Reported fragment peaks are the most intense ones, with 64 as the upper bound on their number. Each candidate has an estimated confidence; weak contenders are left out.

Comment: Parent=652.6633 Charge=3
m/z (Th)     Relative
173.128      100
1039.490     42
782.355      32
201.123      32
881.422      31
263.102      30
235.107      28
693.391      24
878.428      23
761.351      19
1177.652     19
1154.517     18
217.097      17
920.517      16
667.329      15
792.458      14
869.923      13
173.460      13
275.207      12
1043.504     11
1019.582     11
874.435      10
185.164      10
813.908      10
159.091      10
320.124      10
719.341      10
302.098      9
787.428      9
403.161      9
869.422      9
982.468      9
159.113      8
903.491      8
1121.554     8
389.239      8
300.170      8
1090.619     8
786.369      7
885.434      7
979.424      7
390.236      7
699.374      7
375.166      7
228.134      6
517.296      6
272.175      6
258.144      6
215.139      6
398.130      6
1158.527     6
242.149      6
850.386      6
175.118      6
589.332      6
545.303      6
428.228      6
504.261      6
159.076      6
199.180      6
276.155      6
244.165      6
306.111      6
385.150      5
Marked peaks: 173.128 a2 | 201.123 b2 | 258.144 internal-SAV | 275.207 y2 | 390.236 y3 | 589.332 y11^2+ | 693.391 y6 | 699.374 y13^2+ | 792.458 y7 | 813.908 y15^2+ | 869.422 y16-H2O^2+ | 869.923 y16-NH3^2+ | 878.428 y16^2+ | 903.491 y8-NH3 | 920.517 y8 | 1019.582 y9 | 1090.619 y10 | 1177.652 y11
Candidates:
* TVENDGYSAVQVGFVDKK: 99%
Elemental formula: C86H134N22O30
Precursor mass error: +2.3 ppm
Bonds covered: 11 of 17
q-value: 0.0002
Measured neutral mass: 1954.968 Da
Stretches of unproven order: T1-V2, N4-D5, G6-Y7, G13-V15
Apparently also in the isolation window: FDGTVDYDLEK [z=2] - 263.102 b2 | 276.155 y2 | 320.124 b3 | 389.239 y3 | 667.329 y5 | 782.355 y6 | 881.422 y7 | 982.468 y8 | 1039.490 y9 | 1154.517 y10

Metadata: Enzymatic digestion was performed using trypsin. Acquisition details: instrument Orbitrap Fusion, fragmentation HCD.